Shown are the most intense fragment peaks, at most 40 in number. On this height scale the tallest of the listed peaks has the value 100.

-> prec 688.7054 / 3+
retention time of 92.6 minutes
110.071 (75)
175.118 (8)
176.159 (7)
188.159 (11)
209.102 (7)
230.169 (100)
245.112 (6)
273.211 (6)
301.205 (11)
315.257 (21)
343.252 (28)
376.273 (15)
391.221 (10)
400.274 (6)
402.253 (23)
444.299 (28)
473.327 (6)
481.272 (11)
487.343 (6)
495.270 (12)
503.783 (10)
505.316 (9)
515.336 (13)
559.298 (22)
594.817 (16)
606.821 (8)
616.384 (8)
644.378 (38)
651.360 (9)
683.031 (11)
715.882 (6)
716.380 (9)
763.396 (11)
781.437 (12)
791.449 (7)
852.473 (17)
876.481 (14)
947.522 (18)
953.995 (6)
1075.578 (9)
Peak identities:
110.071	imm. H
209.102	internal-HA
230.169	intact tag
273.211	a1
301.205	b1
376.273	y1
391.221	b5^2
402.253	b2
487.343	a3
495.270	b7^2
505.316	y2
515.336	b3
559.298	b8^2
594.817	b9^2
606.821	y8^2
616.384	a4
644.378	b4
651.360	b10^2
683.031	precursor-NH3^3
715.882	b11^2
716.380	b11^2 M+1
763.396	y4
781.437	b5
852.473	b6
876.481	y5
947.522	y6
1075.578	y7
Best hit: (tmt)-ATLEHAHQALEEEK(tmt) 99%
PTMs: a TMT 6/10/11-plex tag on the N-terminus and a TMT 6/10/11-plex tag on K14
Elemental formula: C84[13C]8H148N22[15N]2O29
Monoisotopic mass: 2063.1053 Da
Backbone bonds with an ion: 13 of 13
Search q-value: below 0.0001

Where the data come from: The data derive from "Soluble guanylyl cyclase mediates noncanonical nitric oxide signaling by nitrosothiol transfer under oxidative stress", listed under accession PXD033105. The study's record names Mus musculus and Rattus norvegicus. Proteolytic enzyme: trypsin. Spectra were acquired on Q Exactive HF.